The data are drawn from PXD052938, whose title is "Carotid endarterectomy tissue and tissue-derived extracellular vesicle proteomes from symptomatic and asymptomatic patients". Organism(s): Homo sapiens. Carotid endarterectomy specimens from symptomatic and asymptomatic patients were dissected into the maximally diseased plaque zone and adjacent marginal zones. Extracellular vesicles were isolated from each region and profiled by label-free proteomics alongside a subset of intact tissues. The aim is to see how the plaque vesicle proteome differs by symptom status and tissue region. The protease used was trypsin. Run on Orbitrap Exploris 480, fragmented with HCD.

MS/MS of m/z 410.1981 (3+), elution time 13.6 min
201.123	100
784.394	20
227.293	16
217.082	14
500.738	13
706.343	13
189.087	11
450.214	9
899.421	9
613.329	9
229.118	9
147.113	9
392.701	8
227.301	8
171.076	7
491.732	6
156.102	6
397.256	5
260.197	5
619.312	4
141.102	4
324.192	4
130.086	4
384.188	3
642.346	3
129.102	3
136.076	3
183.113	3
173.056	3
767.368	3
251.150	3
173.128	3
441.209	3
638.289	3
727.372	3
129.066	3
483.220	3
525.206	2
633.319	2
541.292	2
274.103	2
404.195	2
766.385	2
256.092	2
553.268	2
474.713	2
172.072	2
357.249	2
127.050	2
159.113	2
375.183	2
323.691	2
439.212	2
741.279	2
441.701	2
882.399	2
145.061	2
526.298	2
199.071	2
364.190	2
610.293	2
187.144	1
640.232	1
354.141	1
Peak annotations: 147.113 [y1 +K], 260.197 [y2 +L], 397.256 [y3 +H], 526.298 [y4 +E], 613.329 [y5 +S], 727.372 [y6 +N], 364.190 [y6^2], 784.394 [y7 +G], 392.701 [y7^2], 899.421 [y8 +D], 450.214 [y8^2], 500.738 [y9^2 +T], 229.118 [b2 +DI], 129.102 [y1-H2O], 130.086 [y1-NH3], 766.385 [y7-H2O], 767.368 [y7-NH3], 384.188 [y7-NH3^2], 882.399 [y8-NH3], 441.209 [y8-H2O^2], 441.701 [y8-NH3^2], 491.732 [y9-H2O^2], 201.123 [a2], 404.195 [precursor-H2O^3], 145.061 [int(DG-CO)], 172.072 [int(GN)], 173.056 [int(DG)], 189.087 [int(TD-CO)], 199.071 [int(TD-H2O)], 217.082 [int(TD)], 251.150 [int(HL)], 256.092 [int(TDG-H2O)], 274.103 [int(TDG)], 354.141 [int(SEH)]
Putative peptide: DITDGNSEHLK (99%)
Molecular formula: C50H81N15O21
Calculated mass: 1227.5731 Da
Precursor mass error: -0.5 ppm
Explained intensity: 72%
Bonds covered: 9 of 10
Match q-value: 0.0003
Precursor neutral mass: 1227.572 Da
Cleavage: one end was not made by the enzyme
Residues whose order the peaks leave open: D1-I2